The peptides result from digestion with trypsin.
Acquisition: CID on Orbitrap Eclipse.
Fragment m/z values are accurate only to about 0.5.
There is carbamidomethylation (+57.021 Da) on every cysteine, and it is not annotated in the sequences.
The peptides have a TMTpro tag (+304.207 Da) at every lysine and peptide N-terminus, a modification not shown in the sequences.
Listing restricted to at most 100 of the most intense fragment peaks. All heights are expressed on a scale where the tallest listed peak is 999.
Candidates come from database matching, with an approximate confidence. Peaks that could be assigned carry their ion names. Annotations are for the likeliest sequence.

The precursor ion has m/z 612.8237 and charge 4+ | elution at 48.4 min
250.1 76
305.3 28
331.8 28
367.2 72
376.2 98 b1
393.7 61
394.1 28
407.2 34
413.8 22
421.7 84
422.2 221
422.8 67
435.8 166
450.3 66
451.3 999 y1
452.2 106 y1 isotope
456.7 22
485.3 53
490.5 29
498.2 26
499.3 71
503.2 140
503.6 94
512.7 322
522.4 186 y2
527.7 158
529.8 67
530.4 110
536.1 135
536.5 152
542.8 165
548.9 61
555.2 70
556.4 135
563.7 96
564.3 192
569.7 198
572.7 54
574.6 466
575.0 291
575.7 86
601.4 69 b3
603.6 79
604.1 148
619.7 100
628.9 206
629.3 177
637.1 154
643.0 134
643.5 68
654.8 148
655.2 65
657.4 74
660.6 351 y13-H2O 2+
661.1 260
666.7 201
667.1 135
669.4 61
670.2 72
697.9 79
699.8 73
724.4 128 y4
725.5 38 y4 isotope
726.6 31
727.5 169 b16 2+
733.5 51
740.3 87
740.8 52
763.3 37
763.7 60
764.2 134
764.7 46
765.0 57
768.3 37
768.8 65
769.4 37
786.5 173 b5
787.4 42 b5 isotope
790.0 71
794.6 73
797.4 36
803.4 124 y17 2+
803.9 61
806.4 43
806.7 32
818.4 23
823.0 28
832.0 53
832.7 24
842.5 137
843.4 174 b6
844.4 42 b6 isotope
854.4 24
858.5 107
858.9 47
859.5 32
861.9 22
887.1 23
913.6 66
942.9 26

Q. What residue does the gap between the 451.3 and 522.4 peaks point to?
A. Here the gap is 71.1, a match for alanine (A) with its residue mass of 71.0.

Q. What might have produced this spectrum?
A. APQGQGPGGGGGGGGGGTLDSAK
Match confidence: confident

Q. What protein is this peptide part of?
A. Lipoprotein (KY5_7457, A0A291QM08), residues 98 to 120.

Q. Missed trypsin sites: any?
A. Missed cleavages: none.

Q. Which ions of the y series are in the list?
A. y1, y2, y4 and y17.